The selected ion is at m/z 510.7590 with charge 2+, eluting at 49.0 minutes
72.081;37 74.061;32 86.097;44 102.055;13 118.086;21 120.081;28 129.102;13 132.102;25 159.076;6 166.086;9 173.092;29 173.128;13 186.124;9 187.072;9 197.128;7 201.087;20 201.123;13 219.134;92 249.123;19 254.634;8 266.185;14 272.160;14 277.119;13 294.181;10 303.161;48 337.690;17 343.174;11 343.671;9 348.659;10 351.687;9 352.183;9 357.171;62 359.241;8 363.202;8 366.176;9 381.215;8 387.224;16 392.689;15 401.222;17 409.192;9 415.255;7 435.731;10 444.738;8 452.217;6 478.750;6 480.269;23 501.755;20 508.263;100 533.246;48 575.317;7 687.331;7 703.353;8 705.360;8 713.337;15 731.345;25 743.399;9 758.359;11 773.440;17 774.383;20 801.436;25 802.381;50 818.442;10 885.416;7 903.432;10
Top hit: RDFNPTATV
Confidence in the match: 95%
Elemental formula: C44H69N13O15
Monoisotopic mass: 1019.5036 Da
Precursor error: -0.2 ppm
Share of listed intensity explained: 44%
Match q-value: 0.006
Neutral mass: 1019.503 Da
Residues the ladder does not order: R1-N4, P5-T6
Peak assignments: [(72.081, "Imm-V"), (74.061, "Imm-T"), (118.086, "y1"), (120.081, "Imm-F"), (201.123, "y2-18"), (219.134, "y2"), (272.160, "y3-18"), (357.171, "b6-18(2+)"), (366.176, "b6(2+)"), (392.689, "b7-18(2+)"), (452.217, "b8(2+)"), (501.755, "precursor-18(2+)"), (533.246, "b4"), (703.353, "a6"), (713.337, "b6-18"), (731.345, "b6"), (774.383, "a7"), (802.381, "b7"), (885.416, "b8-18"), (903.432, "b8")]

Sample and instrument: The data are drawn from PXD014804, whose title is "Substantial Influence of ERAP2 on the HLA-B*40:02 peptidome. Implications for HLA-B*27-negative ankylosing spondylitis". Material from Homo sapiens was analysed. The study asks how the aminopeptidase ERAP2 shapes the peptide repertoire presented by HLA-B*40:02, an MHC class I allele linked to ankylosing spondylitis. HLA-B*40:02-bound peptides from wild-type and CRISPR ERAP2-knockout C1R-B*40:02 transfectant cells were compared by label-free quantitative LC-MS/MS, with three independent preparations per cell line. The sample: strain: HMy2.C1R transfected with HLA-B*40:02; material: B lymphoblastoid cells; extract: HLA class I-bound peptides (W6/32 immunoaffinity, acid elution). Undigested sample; no protease applied. Mass spectrometer Q Exactive, fragmentation HCD.